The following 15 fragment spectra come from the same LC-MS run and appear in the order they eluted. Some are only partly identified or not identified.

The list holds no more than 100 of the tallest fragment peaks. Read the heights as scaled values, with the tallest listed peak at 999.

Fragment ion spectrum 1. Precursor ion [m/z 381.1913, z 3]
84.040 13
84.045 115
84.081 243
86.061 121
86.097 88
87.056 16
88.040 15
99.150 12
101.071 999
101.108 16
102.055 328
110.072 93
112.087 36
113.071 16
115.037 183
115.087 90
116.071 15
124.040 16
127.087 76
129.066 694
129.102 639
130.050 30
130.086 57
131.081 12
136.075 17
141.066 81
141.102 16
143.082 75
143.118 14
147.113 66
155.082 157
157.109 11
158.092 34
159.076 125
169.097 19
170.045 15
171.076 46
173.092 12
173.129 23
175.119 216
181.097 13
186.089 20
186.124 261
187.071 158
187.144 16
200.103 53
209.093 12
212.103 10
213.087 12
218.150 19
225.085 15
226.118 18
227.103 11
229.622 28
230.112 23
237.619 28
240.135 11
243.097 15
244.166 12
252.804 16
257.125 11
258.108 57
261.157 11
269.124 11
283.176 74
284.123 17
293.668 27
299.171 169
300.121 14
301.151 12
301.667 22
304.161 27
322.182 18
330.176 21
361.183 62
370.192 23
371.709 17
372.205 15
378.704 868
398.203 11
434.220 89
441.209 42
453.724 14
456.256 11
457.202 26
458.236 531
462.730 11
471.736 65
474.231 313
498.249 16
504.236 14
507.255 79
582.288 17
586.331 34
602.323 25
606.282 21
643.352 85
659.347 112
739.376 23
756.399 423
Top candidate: GAAGEP[Oxidation]GKPGER 0.65; else GAAGEPGKP[Oxidation]GER 0.05
Same sequence; the site is what is uncertain.
Peak annotations for the first candidate: y_1 = 175.119; y_2 = 304.161; y_3 = 361.183; y_3²⁺ = 181.097; y_4 = 458.236; y_4²⁺ = 229.622; y_5 = 586.331; y_5²⁺ = 293.668; y_6 = 643.352; y_6²⁺ = 322.182; y_7 = 756.399; y_7²⁺ = 378.704; y_9²⁺ = 471.736; y_10²⁺ = 507.255; b_2 = 129.066; b_3 = 200.103; b_4 = 257.125; y_1-H2O = 157.109; y_1-NH3 = 158.092; y_4-NH3 = 441.209; y_7-NH3 = 739.376; y_7-NH3²⁺ = 370.192; y_8-H2O²⁺ = 434.220; y_9-H2O²⁺ = 462.730; y_10-H2O²⁺ = 498.249; a_2 = 101.071; internal AA-CO = 115.087; internal PG-CO = 127.087; internal AA = 143.082; internal PG = 155.082; internal GE-CO = 159.076; internal P[Oxidation]G = 171.076; internal GK = 186.124; internal GE = 187.071; internal EP[Oxidation]-H2O = 225.085; internal EP[Oxidation] = 243.097; internal AGE = 258.108; internal GKP = 283.176; internal PGE = 284.123; internal P[Oxidation]GK = 299.171; internal GEP[Oxidation] = 300.121; internal P[Oxidation]GKPGE = 582.288; immonium E-H2O = 84.045; immonium K-NH3 = 84.081; immonium K = 101.108; immonium E = 102.055; immonium R-NH3 = 112.087

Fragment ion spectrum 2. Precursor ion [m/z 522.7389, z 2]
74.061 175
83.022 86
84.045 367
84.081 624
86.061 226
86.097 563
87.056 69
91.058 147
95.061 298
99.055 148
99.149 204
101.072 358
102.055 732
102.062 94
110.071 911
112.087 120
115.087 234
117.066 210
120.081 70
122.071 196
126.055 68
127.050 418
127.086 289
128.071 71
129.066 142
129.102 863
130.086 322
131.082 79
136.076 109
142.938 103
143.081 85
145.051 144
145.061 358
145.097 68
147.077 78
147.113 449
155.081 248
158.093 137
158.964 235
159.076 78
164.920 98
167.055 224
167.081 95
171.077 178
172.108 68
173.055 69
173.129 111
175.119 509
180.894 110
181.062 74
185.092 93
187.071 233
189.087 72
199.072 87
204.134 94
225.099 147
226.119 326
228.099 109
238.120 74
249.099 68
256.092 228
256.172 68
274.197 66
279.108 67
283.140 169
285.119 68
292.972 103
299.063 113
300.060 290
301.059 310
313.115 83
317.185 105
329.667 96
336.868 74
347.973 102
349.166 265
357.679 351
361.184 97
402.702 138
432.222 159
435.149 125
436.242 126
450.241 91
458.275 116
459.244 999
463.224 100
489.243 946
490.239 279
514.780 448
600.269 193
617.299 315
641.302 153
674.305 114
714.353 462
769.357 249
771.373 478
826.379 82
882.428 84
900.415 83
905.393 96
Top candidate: GSEGPQGARGE 0.99
PTMs: none
Peak annotations: y_3 = 361.184; y_4 = 432.222; y_5 = 489.243; y_6 = 617.299; y_7 = 714.353; y_7²⁺ = 357.679; y_8 = 771.373; y_9 = 900.415; b_2 = 145.061; y_2-H2O = 187.071; y_6-NH3 = 600.269; y_7-NH3²⁺ = 349.166; b_2-H2O = 127.050; b_3-H2O = 256.092; b_4-H2O = 313.115; a_2 = 117.066; internal GPQ = 283.140; immonium E-H2O = 84.045; immonium Q = 101.072; immonium E = 102.055; immonium R-NH3 = 112.087

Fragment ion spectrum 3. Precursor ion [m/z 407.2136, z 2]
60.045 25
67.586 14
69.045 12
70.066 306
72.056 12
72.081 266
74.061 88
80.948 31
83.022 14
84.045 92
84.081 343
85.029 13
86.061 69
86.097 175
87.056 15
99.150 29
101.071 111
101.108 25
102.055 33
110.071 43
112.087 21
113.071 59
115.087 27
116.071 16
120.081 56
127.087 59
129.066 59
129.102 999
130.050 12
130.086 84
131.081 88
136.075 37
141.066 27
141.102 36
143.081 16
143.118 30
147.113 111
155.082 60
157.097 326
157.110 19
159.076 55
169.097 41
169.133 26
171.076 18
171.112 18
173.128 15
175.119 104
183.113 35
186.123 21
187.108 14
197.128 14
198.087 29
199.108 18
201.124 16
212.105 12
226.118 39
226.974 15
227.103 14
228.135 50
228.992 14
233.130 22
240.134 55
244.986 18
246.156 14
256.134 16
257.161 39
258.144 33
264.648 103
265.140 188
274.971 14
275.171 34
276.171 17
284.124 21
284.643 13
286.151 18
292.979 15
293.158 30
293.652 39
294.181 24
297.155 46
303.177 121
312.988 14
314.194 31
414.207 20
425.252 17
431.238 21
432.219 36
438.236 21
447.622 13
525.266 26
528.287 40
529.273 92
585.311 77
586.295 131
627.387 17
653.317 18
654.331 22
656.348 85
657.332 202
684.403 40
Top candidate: GVAGPQ[Deamidated]GAR 0.95
PTMs: deamidation on Q6
Peak annotations: y_1 = 175.119; y_2 = 246.156; y_3 = 303.177; y_4 = 432.219; y_5 = 529.273; y_5²⁺ = 265.140; y_6 = 586.295; y_6²⁺ = 293.652; y_7 = 657.332; b_2 = 157.097; b_3 = 228.135; y_1-H2O = 157.110; y_3-NH3 = 286.151; y_4-H2O = 414.207; a_2 = 129.102; internal AG-CO = 101.071; internal GP-CO = 127.087; internal AG = 129.066; internal VA-CO = 143.118; internal GP = 155.082; internal VA = 171.112; internal PQ[Deamidated]-CO = 199.108; internal AGP = 226.118; internal PQ[Deamidated] = 227.103; internal GPQ[Deamidated] = 284.124; immonium P = 70.066; immonium V = 72.081; immonium R-NH3 = 112.087

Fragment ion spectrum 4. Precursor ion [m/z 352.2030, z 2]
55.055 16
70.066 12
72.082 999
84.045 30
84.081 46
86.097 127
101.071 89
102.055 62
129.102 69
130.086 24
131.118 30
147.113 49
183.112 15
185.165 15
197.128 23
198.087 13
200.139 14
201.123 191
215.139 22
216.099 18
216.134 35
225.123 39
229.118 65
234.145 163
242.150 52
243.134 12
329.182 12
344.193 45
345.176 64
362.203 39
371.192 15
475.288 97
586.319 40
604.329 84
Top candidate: VSGTP[Oxidation]VK 0.45; else VEGITGK 0.05
More than one sequence is compatible with the scan.
Peak annotations for the first candidate: y_1 = 147.113; y_6 = 604.329; b_4 = 345.176; y_1-H2O = 129.102; y_1-NH3 = 130.086; y_6-H2O = 586.319; a_3 = 216.134; internal GTP[Oxidation]V = 371.192; immonium P = 70.066; immonium V = 72.082; immonium K-NH3 = 84.081

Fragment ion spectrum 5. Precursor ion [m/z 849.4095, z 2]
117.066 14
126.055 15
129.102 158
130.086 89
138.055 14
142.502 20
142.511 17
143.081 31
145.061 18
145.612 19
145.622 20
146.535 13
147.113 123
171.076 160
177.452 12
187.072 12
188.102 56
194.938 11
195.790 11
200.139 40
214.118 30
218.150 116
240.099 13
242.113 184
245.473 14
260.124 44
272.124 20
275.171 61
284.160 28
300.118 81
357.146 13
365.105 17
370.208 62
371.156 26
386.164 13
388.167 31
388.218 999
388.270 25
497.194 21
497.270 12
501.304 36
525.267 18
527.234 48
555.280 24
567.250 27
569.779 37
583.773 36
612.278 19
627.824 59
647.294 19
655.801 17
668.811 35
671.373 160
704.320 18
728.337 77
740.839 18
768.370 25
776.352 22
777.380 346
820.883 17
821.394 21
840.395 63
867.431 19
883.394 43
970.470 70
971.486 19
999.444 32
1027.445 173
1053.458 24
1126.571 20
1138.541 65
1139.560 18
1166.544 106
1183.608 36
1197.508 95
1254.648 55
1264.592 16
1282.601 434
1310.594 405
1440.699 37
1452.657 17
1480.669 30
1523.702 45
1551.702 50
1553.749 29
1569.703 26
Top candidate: GSP[Oxidation]GEAGRP[Oxidation]GEP[Oxidation]GLP[Oxidation]GAK 0.75
Peak annotations: y_1 = 147.113; y_2 = 218.150; y_3 = 275.171; y_4 = 388.218; y_5 = 501.304; y_7 = 671.373; y_10 = 970.470; y_11 = 1126.571; y_12 = 1183.608; y_13 = 1254.648; y_13²⁺ = 627.824; y_15 = 1440.699; y_16 = 1553.749; y_16²⁺ = 777.380; y_17²⁺ = 820.883; b_2 = 145.061; b_8 = 728.337; b_11 = 1027.445; b_13 = 1197.508; b_14 = 1310.594; b_14²⁺ = 655.801; b_16 = 1480.669; b_16²⁺ = 740.839; b_17 = 1551.702; b_17²⁺ = 776.352; y_1-H2O = 129.102; y_1-NH3 = 130.086; y_2-H2O = 200.139; y_4-H2O = 370.208; y_11-NH3²⁺ = 555.280; y_16-H2O²⁺ = 768.370; b_3-H2O = 240.099; b_6-H2O = 497.194; b_14-NH3²⁺ = 647.294; a_2 = 117.066; a_11 = 999.444; a_14 = 1282.601; a_17 = 1523.702; precursor-H2O²⁺ = 840.395; internal P[Oxidation]G-CO = 143.081; internal P[Oxidation]G = 171.076; internal GE = 187.072; internal P[Oxidation]GA = 242.113; internal P[Oxidation]GL = 284.160; internal P[Oxidation]GE = 300.118; internal P[Oxidation]GEA = 371.156; internal P[Oxidation]GLP[Oxidation]GA = 525.267

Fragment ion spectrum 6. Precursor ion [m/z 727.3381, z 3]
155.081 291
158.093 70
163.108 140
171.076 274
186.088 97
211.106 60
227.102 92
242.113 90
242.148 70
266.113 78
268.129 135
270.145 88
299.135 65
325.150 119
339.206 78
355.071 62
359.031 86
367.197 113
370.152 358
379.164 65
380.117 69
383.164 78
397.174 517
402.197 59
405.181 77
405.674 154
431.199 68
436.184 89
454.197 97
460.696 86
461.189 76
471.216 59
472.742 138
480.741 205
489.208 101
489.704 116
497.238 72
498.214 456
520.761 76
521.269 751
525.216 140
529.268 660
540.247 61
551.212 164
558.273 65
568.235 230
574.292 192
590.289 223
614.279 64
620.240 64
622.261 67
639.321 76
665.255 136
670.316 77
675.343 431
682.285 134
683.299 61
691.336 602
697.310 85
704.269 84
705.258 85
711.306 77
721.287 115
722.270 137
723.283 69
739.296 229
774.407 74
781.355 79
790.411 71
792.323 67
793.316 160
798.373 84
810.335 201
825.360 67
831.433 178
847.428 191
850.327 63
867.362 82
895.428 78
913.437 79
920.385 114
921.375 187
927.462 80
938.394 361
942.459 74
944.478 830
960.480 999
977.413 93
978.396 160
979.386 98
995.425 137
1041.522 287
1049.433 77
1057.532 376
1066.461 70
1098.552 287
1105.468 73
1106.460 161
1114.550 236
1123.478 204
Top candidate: GAP[Oxidation]GPEGNNGAQGP[Oxidation]P[Oxidation]GVTGNQGAK 0.70
Peak annotations: y_6 = 574.292; y_7 = 675.343; y_8 = 774.407; y_9 = 831.433; y_10 = 944.478; y_10²⁺ = 472.742; y_11 = 1057.532; y_11²⁺ = 529.268; y_12 = 1114.550; b_3 = 242.113; b_4 = 299.135; b_9 = 810.335; b_10 = 867.362; b_11 = 938.394; b_12 = 1066.461; b_13 = 1123.478; y_10-NH3 = 927.462; y_11-NH3²⁺ = 520.761; b_9-H2O = 792.323; b_9-NH3 = 793.316; b_10-NH3 = 850.327; b_11-H2O = 920.385; b_11-NH3 = 921.375; b_12-NH3 = 1049.433; b_13-H2O = 1105.468; b_13-NH3 = 1106.460; internal P[Oxidation]GP = 268.129; internal P[Oxidation]GV = 270.145; internal P[Oxidation]GPE = 397.174; internal P[Oxidation]GPEGN = 568.235

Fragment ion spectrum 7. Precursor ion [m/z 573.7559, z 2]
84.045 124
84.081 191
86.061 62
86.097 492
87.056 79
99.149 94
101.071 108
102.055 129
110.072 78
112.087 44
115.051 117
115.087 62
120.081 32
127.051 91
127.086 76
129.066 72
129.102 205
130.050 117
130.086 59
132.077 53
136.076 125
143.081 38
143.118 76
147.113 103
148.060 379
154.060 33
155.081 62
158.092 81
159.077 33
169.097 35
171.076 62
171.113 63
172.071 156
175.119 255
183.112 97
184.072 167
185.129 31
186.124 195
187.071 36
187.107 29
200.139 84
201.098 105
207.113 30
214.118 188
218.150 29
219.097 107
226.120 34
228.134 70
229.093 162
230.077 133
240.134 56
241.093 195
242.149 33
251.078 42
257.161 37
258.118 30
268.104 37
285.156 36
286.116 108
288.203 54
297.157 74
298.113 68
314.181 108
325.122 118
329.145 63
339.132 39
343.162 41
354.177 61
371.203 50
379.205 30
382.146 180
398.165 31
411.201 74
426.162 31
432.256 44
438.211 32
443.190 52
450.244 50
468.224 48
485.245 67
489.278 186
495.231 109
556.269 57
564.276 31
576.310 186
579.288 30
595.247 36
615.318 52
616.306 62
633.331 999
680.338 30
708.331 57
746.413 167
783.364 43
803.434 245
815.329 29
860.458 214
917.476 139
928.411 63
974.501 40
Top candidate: IAGHAEEYGAE 0.90
PTMs: none
Peak annotations: y_1 = 148.060; y_2 = 219.097; b_2 = 185.129; b_3 = 242.149; b_4 = 379.205; b_5 = 450.244; b_6 = 579.288; b_7 = 708.331; b_9 = 928.411; y_1-H2O = 130.050; a_7 = 680.338; immonium E-H2O = 84.045; immonium L/I = 86.097; immonium E = 102.055; immonium H = 110.072; immonium Y = 136.076

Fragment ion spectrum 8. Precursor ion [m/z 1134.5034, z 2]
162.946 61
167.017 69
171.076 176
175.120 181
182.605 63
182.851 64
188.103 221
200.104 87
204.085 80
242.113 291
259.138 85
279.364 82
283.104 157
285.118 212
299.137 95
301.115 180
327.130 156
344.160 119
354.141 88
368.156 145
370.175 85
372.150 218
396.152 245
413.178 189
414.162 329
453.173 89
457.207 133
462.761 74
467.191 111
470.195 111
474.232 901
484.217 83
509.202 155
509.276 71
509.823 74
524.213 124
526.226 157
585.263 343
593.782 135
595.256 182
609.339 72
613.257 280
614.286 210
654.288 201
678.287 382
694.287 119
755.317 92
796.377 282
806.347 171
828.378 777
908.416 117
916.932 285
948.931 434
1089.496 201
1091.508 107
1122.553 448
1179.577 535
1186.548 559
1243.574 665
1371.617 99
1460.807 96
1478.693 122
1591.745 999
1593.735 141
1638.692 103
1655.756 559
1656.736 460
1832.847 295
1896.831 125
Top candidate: GDAGAP[Oxidation]GAP[Oxidation]GNQGPP[Oxidation]GLQGM[Oxidation]P[Oxidation]GER 0.35
Peak annotations: y_1 = 175.120; y_4 = 474.232; y_6 = 678.287; y_7 = 806.347; y_10 = 1089.496; y_11 = 1186.548; y_12 = 1243.574; y_13 = 1371.617; y_16 = 1655.756; y_16²⁺ = 828.378; y_19 = 1896.831; y_19²⁺ = 948.931; b_4 = 301.115; b_5 = 372.150; b_8 = 613.257; y_3-NH3 = 344.160; y_4-NH3 = 457.207; y_6-CH4SO = 614.286; y_11-CH4SO = 1122.553; y_12-CH4SO = 1179.577; y_15-CH4SO = 1478.693; y_16-CH4SO = 1591.745; y_16-NH3 = 1638.692; y_16-CH4SO²⁺ = 796.377; y_19-CH4SO = 1832.847; y_19-CH4SO²⁺ = 916.932; b_4-H2O = 283.104; b_5-H2O = 354.141; b_6-H2O = 467.191; b_7-H2O = 524.213; b_8-H2O = 595.256; a_8 = 585.263; internal P[Oxidation]G = 171.076; internal AGA = 200.104; internal GAP[Oxidation] = 242.113; internal P[Oxidation]GN = 285.118; internal GAP[Oxidation]G = 299.137; internal P[Oxidation]GNQ = 413.178; internal PP[Oxidation]GLQ = 509.276; internal P[Oxidation]GAP[Oxidation]GN = 526.226

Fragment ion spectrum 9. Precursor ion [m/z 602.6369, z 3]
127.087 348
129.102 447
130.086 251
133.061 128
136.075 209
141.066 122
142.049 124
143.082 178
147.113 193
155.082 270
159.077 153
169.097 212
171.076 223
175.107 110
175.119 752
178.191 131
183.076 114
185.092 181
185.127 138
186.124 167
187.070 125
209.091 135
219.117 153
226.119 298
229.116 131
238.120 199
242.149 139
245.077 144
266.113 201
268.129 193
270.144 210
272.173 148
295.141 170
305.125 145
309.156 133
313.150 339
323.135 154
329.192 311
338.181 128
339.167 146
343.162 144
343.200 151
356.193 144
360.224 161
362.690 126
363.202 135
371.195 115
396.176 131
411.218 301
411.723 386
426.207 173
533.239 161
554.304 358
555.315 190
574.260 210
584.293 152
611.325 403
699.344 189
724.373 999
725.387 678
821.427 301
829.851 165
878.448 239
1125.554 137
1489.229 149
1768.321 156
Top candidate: GFPGERGVQGPP[Oxidation]GPQGPR 0.40
Peak annotations: y_1 = 175.119; y_2 = 272.173; y_3 = 329.192; y_5 = 554.304; y_6 = 611.325; y_7 = 724.373; y_7²⁺ = 362.690; y_8 = 821.427; y_8²⁺ = 411.218; y_9 = 878.448; internal GPP[Oxidation] = 268.129

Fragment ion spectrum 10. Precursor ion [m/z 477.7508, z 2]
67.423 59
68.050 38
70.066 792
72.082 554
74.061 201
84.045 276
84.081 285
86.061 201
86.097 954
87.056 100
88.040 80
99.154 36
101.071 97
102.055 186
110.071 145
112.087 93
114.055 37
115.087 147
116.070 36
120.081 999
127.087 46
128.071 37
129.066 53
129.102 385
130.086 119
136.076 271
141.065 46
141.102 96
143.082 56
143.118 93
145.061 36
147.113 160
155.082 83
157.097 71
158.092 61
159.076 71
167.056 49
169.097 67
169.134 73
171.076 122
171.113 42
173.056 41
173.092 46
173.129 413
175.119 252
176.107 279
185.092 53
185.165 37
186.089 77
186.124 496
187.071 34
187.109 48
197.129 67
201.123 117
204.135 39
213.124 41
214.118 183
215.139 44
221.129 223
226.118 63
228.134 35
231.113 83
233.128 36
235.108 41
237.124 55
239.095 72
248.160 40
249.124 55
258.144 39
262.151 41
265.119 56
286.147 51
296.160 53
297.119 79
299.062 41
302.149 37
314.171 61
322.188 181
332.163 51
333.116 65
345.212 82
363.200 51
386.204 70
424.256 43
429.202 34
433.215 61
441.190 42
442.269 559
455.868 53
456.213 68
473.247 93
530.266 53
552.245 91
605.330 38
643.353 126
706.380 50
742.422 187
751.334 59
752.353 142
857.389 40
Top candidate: FTTYPPTK 0.95
PTMs: none
Peak annotations: y_1 = 147.113; y_2 = 248.160; y_3 = 345.212; y_4 = 442.269; y_5 = 605.330; y_6 = 706.380; b_2 = 249.124; y_1-H2O = 129.102; y_1-NH3 = 130.086; y_4-H2O = 424.256; y_4-NH3²⁺ = 213.124; b_2-H2O = 231.113; b_3-H2O = 332.163; a_2 = 221.129; internal PPT = 296.160; immonium P = 70.066; immonium T = 74.061; immonium K-NH3 = 84.081; immonium F = 120.081; immonium Y = 136.076

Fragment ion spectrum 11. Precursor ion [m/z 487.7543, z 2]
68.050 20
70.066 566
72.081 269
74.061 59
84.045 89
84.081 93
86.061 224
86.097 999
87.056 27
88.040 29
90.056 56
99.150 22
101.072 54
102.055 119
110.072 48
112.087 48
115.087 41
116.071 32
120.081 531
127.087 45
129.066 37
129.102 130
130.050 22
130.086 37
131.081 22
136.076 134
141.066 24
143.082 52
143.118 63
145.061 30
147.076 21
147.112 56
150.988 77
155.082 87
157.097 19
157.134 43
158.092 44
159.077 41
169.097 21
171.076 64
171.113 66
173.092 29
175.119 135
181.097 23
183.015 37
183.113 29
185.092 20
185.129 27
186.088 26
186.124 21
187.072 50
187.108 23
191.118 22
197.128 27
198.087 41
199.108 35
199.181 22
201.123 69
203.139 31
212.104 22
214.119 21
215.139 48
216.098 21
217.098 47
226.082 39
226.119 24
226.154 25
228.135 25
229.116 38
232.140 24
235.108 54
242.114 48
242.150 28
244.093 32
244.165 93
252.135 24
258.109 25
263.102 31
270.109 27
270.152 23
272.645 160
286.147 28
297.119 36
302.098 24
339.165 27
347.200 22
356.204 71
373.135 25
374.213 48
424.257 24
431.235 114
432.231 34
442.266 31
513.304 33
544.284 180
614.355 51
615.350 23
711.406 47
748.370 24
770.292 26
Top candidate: FDPTAPTPK at M+1 0.85
PTMs: none
Peak annotations: y_1 = 147.112; y_2 = 244.165; y_4 = 442.266; y_5 = 513.304; y_6 = 614.355; y_7 = 711.406; y_7²⁺ = 356.204; b_2 = 263.102; y_1-H2O = 129.102; y_1-NH3 = 130.086; y_2-H2O = 226.154; y_4-H2O = 424.257; y_7-H2O²⁺ = 347.200; a_2 = 235.108; immonium P = 70.066; immonium T = 74.061; immonium K-NH3 = 84.081; immonium D = 88.040; immonium F = 120.081

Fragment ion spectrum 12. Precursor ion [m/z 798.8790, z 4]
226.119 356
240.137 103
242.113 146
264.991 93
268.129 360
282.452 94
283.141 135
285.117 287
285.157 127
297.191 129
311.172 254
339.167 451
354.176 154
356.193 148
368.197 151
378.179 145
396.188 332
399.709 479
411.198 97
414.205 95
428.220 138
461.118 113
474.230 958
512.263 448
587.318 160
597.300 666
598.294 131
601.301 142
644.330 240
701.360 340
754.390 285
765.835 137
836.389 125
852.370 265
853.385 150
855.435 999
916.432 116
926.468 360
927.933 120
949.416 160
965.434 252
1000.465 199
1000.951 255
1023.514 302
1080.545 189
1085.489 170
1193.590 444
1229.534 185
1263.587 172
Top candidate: GPSGPP[Oxidation]GPDGNKGEP[Oxidation]GNVGPAGAP[Oxidation]GPAGPGGIP[Oxidation]GER 0.25
Peak annotations: y_4 = 474.230; y_5 = 587.318; y_6 = 644.330; y_7 = 701.360; y_8²⁺ = 399.709; y_9 = 855.435; y_9²⁺ = 428.220; y_10 = 926.468; y_11 = 1023.514; y_11²⁺ = 512.263; y_12 = 1080.545; y_13 = 1193.590; y_13²⁺ = 597.300; b_3 = 242.113; b_5 = 396.188; b_11 = 949.416; b_19²⁺ = 852.370; b_23²⁺ = 1000.465; b_25²⁺ = 1085.489; y_5-H2O²⁺ = 285.157; b_5-H2O = 378.179; b_17-NH3²⁺ = 765.835; b_21-NH3²⁺ = 927.933; internal GPA = 226.119; internal GPP[Oxidation] = 268.129; internal GPAG = 283.141; internal P[Oxidation]GN = 285.117; internal PSGP = 339.167

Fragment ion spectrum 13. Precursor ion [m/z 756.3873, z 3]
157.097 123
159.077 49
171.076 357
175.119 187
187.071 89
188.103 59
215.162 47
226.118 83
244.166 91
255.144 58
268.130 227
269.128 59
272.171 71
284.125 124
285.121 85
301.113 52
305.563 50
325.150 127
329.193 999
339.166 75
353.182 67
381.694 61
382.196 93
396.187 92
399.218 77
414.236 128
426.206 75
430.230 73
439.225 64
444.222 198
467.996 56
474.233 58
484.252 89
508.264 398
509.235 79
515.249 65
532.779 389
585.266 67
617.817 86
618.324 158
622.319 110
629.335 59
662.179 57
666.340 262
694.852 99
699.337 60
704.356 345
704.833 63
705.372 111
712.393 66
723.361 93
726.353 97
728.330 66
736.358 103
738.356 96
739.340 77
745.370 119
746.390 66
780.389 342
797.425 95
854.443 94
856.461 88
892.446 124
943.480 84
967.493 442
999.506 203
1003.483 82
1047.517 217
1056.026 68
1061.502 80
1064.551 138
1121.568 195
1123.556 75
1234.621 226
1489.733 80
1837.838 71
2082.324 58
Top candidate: VGP[Oxidation]P[Oxidation]GPAGITGPP[Oxidation]GPP[Oxidation]GPAGKDGPR 0.65
Peak annotations: y_1 = 175.119; y_2 = 272.171; y_3 = 329.193; y_4 = 444.222; y_6 = 629.335; y_8 = 797.425; y_8²⁺ = 399.218; y_9 = 854.443; y_10 = 967.493; y_10²⁺ = 484.252; y_11 = 1064.551; y_11²⁺ = 532.779; y_12 = 1121.568; y_13 = 1234.621; y_13²⁺ = 617.817; y_14²⁺ = 666.340; y_15²⁺ = 694.852; y_16 = 1489.733; y_16²⁺ = 745.370; y_22²⁺ = 999.506; y_23²⁺ = 1056.026; y_23³⁺ = 704.356; y_24³⁺ = 723.361; b_2 = 157.097; y_2-NH3 = 255.144; y_4-H2O = 426.206; y_8-NH3 = 780.389; y_11-NH3 = 1047.517; y_16-H2O²⁺ = 736.358; internal TG = 159.077; internal GP[Oxidation] = 171.076; internal GPA = 226.118; internal P[Oxidation]GP = 268.130; internal GP[Oxidation]P[Oxidation] = 284.125; internal GPP[Oxidation]G = 325.150; internal P[Oxidation]GPA = 339.166; internal P[Oxidation]GPAG = 396.187; internal P[Oxidation]P[Oxidation]GPAG = 509.235

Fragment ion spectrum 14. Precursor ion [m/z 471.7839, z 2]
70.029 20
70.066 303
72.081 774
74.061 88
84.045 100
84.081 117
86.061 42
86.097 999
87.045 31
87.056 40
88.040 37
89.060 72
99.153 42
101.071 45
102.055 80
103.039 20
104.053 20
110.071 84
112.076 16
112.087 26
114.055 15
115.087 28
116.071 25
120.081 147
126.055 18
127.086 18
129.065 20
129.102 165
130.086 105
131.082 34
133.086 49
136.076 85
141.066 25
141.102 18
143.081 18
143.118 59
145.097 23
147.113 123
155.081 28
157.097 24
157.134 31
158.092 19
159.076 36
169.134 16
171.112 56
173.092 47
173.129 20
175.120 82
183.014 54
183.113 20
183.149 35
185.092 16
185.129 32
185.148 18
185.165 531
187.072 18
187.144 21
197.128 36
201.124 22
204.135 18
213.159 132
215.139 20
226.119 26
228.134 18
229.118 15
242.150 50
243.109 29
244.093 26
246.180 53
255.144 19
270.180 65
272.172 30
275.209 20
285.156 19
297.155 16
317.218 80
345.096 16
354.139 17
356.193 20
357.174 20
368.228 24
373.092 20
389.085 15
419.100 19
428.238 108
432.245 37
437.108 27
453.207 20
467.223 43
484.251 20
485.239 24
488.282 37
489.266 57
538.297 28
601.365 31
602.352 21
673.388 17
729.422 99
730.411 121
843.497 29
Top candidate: VLGALGN[Deamidated]AVK 0.99
PTMs: deamidation on N7
Peak annotations: y_1 = 147.113; y_2 = 246.180; y_3 = 317.218; y_4 = 432.245; y_5 = 489.266; y_6 = 602.352; y_7 = 673.388; y_8 = 730.411; y_9 = 843.497; b_2 = 213.159; b_3 = 270.180; y_1-H2O = 129.102; y_1-NH3 = 130.086; a_2 = 185.165; internal GA-CO = 101.071; internal GA = 129.065; internal LG-CO = 143.118; internal AL-CO = 157.134; internal N[Deamidated]A-CO = 159.076; internal LG = 171.112; internal AL = 185.129; internal N[Deamidated]A = 187.072; internal LGA = 242.150; internal GN[Deamidated]A = 244.093; internal ALGN[Deamidated] = 357.174; immonium V = 72.081; immonium K-NH3 = 84.081; immonium L/I = 86.097

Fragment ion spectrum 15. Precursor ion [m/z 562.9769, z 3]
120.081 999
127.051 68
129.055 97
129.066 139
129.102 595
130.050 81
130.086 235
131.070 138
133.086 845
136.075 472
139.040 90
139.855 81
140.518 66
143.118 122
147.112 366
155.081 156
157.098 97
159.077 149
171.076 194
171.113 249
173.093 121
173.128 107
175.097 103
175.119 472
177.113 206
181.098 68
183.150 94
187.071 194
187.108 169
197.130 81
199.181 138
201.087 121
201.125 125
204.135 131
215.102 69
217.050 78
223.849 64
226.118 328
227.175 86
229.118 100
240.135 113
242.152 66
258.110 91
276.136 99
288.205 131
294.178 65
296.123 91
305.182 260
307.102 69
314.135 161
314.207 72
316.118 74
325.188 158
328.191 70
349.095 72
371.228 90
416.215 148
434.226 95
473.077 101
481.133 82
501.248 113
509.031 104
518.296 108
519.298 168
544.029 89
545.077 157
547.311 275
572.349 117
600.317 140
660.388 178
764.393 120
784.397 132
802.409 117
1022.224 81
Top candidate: KM[Oxidation]PQVPTDLLLETGK at M+1 0.85; else KMP[Oxidation]QVPTDLLLETGK at M+1 0.10
Same sequence; the site is what is uncertain.
PTMs: oxidation on M2
Peak annotations for the first candidate: y_1 = 147.112; y_2 = 204.135; y_3 = 305.182; y_4 = 434.226; y_5 = 547.311; y_6 = 660.388; b_2 = 276.136; b_4 = 501.248; b_5 = 600.317; y_1-H2O = 129.102; y_1-NH3 = 130.086; y_2-NH3 = 187.108; y_4-H2O = 416.215

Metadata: 10 mg bone powder drilled with a diamond-tipped drill, digested in 96-well plates, C18 plate peptide cleanup; analysed by MALDI-FTICR (solarix XR 9.4 T) and nanoLC Orbitrap Q Exactive Plus. For digestion, trypsin was used. Fragmentation was carried out by HCD.